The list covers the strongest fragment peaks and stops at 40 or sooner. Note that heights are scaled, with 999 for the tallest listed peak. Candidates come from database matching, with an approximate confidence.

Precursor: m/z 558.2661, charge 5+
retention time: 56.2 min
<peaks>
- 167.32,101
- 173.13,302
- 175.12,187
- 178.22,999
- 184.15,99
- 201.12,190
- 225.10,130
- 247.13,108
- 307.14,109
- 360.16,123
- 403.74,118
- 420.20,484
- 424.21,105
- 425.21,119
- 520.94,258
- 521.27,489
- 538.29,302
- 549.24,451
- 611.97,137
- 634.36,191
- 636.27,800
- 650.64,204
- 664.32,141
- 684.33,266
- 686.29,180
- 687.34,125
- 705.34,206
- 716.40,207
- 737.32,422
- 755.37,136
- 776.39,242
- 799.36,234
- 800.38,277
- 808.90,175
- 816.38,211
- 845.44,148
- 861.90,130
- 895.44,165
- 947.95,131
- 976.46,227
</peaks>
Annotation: y1+ = 175.12, y3+ = 420.20, y4+ = 549.24, y5+ = 636.27, y6+ = 737.32, b2+ = 201.12, b4+ = 425.21, b5+ = 538.29, b14++ = 808.90, b16++ = 947.95, b17++ = 976.46, b18+++ = 684.33, y6-H2O++ = 360.16, b10-H2O++ = 521.27, b14-NH3++ = 800.38, a2+ = 173.13, int. SH = 225.10
Top candidate: SLSHLPLHSSK[GG]EDAYDGVTSENMR [90%]
PTMs: a diglycine remnant of ubiquitin on K11
Elemental formula: C116H183N35O43S
Error: +0.4 ppm
Intensity explained: 53%
Protein match: Transmembrane protein 106B (TMEM106B, Q9NUM4)
Species: Homo sapiens

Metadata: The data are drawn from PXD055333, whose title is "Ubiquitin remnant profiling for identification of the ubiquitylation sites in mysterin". The analysed material came from Homo sapiens. Conditions of this sample: strain: HEK293T; material: cells; genotype: mysterin ATPase mutant (K2426A/K2775A) overexpression; extract: K-ε-GG ubiquitin remnant peptide enrichment. The digest was prepared with trypsin. The mass spectrometer used was Orbitrap Fusion Lumos, with HCD as the fragmentation method.